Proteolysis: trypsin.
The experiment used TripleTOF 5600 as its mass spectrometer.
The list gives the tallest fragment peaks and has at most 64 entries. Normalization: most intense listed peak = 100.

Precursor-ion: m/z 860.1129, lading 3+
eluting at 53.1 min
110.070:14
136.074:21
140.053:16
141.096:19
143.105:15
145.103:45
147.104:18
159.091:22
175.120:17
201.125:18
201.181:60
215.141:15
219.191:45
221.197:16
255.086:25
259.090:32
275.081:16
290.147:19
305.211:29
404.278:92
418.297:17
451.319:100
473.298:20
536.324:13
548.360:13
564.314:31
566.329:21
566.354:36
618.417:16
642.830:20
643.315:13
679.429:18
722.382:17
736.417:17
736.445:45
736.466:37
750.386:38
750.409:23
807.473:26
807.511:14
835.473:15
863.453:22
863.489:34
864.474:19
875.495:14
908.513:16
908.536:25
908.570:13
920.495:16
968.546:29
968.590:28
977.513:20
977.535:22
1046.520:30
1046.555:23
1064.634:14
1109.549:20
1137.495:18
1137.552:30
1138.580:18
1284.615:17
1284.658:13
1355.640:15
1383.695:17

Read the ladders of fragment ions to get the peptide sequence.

Given a precursor m/z of 860.1129 and a charge of 3+, the neutral mass equals 2577.317 Da.

Take water plus a proton (19.018) as the start and read the y series from the C-terminus:
y1 451.319: +432.301 = K(+304.21)
y2 566.354: +115.035 = D
y3 679.429: +113.075 = L/I
y4 736.445: +57.016 = G
y5 807.473: +71.028 = A
y6 908.536: +101.063 = T
Gap from the last y ion to MH+: 1669.79 = a stretch that the mass alone does not identify

We read the b series from the N-terminus, starting from a proton (1.007):
b1 404.278: +403.271 = V with the terminal +304.21
b2 564.314: +160.036 = C(+57.02)
b3 750.386: +186.072 = W
b4 863.489: +113.103 = L/I
b5 920.495: +57.006 = G
b6 977.513: +57.018 = G
b7 1137.552: +160.039 = C(+57.02)
b8 1284.615: +147.063 = F
b9 1355.640: +71.025 = A

From b 1355.640, y 908.536 and the neutral mass: 315.16 = a stretch that the mass alone does not identify

Together the steps give [+304.2054]-VC[+57.0215]WLGGC[+57.0215]FA[gap 315.16]TAGLDK[+304.2054], with each open stretch written as its mass. Each L may be isoleucine.

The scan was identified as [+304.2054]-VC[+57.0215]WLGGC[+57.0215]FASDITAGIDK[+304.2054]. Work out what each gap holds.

315.16 = SDI (calculated 315.143)
Peptide mass: 2577.318 Da (calculated).

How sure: 99%
Fragment annotation: y1 at 451.319, b1 at 404.278, y4 at 736.445, b3 at 750.386, y2 at 566.354, b4 at 863.489, b2 at 564.314, b7 at 1137.552, tag ion at 305.211, y5 at 807.473, y6 at 908.536, W immonium at 159.091, a7 at 1109.549, b6 at 977.513, y3 at 679.429, a3 at 722.382, b8 at 1284.615, int(GGC[+57.0215]) at 275.081, b5 at 920.495, b9 at 1355.640, a4 at 835.473, a2 at 536.324